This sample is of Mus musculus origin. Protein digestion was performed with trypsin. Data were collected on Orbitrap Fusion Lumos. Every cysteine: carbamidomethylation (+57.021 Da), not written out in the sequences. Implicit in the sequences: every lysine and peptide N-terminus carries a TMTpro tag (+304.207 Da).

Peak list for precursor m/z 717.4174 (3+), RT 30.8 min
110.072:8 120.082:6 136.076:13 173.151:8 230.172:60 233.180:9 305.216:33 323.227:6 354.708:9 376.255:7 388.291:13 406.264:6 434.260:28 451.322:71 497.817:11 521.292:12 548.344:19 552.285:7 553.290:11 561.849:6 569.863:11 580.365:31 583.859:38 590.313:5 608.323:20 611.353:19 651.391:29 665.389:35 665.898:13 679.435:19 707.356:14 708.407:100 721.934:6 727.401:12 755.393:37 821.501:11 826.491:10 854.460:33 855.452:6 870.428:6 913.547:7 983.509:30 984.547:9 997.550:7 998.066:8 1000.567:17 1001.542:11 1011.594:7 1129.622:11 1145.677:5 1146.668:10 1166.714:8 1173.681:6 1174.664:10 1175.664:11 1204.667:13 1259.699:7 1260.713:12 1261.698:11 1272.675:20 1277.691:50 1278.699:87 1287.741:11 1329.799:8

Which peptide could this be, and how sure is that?
AKGETAYLPCK, 0.90

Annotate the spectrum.
- 136.08: Y immonium
- 305.22: tag ion
- 354.71: y3(2+)
- 376.26: b1
- 451.32: y1
- 497.82: b4(2+)
- 548.34: b5(2+)
- 583.86: b6(2+)
- 611.35: y2
- 665.39: b7(2+)
- 708.41: y3
- 721.93: b8(2+)
- 821.50: y4
- 984.55: y5
- 1166.71: b6
Probable co-eluting peptide: ESSFVEK [z=2] - b2 521.29, y2 580.37, b3 608.32, y3 679.44, b4 755.39, b5 854.46, b6 983.51, y6 1000.57